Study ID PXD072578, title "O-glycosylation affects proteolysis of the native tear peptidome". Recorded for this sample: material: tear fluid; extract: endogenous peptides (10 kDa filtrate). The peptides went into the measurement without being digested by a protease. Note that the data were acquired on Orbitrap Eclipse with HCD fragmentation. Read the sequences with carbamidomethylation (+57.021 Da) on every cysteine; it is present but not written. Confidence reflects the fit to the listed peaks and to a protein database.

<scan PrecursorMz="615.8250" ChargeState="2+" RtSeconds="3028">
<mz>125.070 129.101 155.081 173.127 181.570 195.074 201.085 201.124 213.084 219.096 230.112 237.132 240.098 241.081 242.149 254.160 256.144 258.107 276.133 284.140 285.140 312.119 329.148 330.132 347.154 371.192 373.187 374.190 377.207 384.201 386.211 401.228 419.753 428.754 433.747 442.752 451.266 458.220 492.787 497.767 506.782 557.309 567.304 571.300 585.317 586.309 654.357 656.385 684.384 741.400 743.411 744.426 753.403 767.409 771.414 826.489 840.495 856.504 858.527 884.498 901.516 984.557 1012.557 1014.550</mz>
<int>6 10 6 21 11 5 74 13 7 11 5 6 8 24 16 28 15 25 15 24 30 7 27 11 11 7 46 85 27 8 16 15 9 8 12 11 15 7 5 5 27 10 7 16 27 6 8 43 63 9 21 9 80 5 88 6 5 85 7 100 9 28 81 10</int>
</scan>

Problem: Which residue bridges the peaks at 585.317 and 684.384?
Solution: Observed 99.067, residue mass 99.068, matched to valine (V).

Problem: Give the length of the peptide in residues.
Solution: Number of residues: 11.

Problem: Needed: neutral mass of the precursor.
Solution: First m/z − 1.00728, then × 2: 1229.635 Da.

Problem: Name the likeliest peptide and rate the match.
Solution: PRFPSVSLQEA [99%]

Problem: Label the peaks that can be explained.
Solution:
- 219.096: y2
- 347.154: y3
- 567.304: y10^2+
- 254.160: b2
- 401.228: b3
- 585.317: b5
- 684.384: b6
- 771.414: b7
- 386.211: b7^2+
- 884.498: b8
- 442.752: b8^2+
- 1012.557: b9
- 506.782: b9^2+
- 571.300: b10^2+
- 201.085: y2-H2O
- 329.148: y3-H2O
- 330.132: y3-NH3
- 237.132: b2-NH3
- 384.201: b3-NH3
- 753.403: b7-H2O
- 377.207: b7-H2O^2+
- 433.747: b8-H2O^2+
- 656.385: a6
- 856.504: a8
- 984.557: a9
- 173.127: int SL-CO
- 201.124: int SL
- 230.112: int QE-CO
- 240.098: int QE-H2O
- 242.149: int LQ
- 258.107: int QE
- 371.192: int LQE

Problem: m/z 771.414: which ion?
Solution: The identity of the m/z 771.414 peak is b7: the first 7 residues (PRFPSVS), charge 1+.

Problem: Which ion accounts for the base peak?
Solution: That peak, m/z 884.498, is b8: the first 8 residues (PRFPSVSL), charge 1+.

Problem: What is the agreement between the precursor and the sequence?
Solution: Computed m/z 615.8275, giving -4.1 ppm error.